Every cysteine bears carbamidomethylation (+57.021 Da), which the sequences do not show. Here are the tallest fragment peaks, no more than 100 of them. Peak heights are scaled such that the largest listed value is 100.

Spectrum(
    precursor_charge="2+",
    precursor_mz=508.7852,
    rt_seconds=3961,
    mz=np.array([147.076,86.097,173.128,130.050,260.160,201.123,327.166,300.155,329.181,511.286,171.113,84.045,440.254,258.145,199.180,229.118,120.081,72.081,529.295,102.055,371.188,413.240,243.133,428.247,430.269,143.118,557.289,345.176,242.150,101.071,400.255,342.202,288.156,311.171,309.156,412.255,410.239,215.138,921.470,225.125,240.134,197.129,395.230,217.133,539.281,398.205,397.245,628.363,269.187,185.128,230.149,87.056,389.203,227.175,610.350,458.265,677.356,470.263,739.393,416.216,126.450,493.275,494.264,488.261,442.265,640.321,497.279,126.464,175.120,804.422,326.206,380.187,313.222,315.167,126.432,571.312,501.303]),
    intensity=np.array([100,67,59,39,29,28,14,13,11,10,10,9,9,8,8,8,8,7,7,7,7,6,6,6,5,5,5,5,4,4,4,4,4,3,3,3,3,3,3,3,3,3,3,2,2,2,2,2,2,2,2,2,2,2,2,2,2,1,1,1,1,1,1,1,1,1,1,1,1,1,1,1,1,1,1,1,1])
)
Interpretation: SLSGIAVELQ (near certain)
Elemental formula: C44H77N11O16 | Theoretical neutral mass: 1015.5550 Da | Intensity explained: 84% | Backbone bonds with an ion: 8 of 9 | Taxon: Sordaria macrospora | Residues the ladder does not order: S1-L2
Peak assignments: 147.08 (y1), 260.16 (y2), 389.20 (y3), 201.12 (b2), 288.16 (b3), 345.18 (b4), 458.27 (b5), 529.30 (b6), 628.36 (b7), 130.05 (y1-NH3), 242.15 (y2-H2O), 243.13 (y2-NH3), 371.19 (y3-H2O), 470.26 (y4-H2O), 327.17 (b4-H2O), 440.25 (b5-H2O), 511.29 (b6-H2O), 610.35 (b7-H2O), 739.39 (b8-H2O), 173.13 (a2), 430.27 (a5), 501.30 (a6), 143.12 (internal-GI-CO), 171.11 (internal-GI), 185.13 (internal-IA), 229.12 (internal-VE), 240.13 (internal-LSG-H2O), 258.15 (internal-LSG), 300.16 (internal-AVE), 329.18 (internal-SGIA), 342.20 (internal-VEL), 413.24 (internal-IAVE), 72.08 (V immonium), 84.05 (E-H2O immonium), 86.10 (L/I immonium), 101.07 (Q immonium), 102.06 (E immonium)

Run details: Sample from Sordaria macrospora. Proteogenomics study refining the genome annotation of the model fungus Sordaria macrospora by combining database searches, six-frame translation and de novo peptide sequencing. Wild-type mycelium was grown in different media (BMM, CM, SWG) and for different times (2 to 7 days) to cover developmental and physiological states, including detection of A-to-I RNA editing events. Protease used: trypsin.